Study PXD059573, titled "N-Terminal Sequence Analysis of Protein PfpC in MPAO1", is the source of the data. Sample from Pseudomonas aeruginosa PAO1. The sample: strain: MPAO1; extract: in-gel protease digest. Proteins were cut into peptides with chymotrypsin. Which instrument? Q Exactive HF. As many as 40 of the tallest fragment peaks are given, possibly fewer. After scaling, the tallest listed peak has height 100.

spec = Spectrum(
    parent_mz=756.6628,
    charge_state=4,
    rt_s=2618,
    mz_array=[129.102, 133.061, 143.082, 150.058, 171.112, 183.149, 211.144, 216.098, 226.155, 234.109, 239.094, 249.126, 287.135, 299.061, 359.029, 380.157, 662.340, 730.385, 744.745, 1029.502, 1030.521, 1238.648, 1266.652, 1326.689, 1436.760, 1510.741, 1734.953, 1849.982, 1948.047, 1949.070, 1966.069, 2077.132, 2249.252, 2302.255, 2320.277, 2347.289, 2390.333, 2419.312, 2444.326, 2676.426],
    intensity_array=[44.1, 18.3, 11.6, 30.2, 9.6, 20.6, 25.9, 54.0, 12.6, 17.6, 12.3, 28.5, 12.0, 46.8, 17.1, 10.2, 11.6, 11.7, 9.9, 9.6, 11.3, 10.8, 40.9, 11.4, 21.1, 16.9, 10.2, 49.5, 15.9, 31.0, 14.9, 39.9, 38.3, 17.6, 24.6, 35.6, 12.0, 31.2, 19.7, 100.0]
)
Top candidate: RSGSATVAKAEAHGLKVADVKTAVAAADVVM - 0.90
Modifications: none
Error: -0.4 ppm
Source protein: Ketol-acid reductoisomerase (NADP(+)) (ilvC, Q9HVA2)
Residues: 47-77
Taxon: Pseudomonas aeruginosa
Observed mass: 3022.622 Da
Cleavage: one end was not made by the enzyme
Ions assigned: b(28) at 2676.426; internal GSA at 216.098; b(19) at 1849.982; b(13) at 1266.652; b(21) at 2077.132; b(23) at 2249.252; y(24)-H2O at 2347.289; b(25) at 2419.312; b(20) at 1949.070; y(1) at 150.058; y(2) at 249.126; b(15) at 1436.760; y(20)-H2O at 1948.047; y(20) at 1966.069; b(8) at 730.385; internal AA at 143.082; b(14)++ at 662.340; b(18) at 1734.953; internal VA at 171.112